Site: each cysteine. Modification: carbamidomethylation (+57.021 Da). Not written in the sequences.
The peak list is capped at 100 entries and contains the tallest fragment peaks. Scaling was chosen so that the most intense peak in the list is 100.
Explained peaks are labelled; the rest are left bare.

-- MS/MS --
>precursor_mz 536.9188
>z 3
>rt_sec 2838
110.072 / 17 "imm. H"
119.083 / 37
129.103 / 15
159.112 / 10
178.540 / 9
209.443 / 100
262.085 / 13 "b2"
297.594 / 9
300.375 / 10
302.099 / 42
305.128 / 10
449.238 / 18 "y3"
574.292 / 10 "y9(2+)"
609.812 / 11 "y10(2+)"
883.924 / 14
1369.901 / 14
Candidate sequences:
  TCEAVDLELEHHR 0.90
Intensity explained: 20%
Bonds covered: 4 of 12
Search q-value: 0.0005

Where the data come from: Derived from Arabidopsis thaliana. Recorded for this sample: strain: Columbia-0; genotype: wild type. Protein cleavage by trypsin. Precursors were fragmented using HCD; instrument: Q Exactive HF.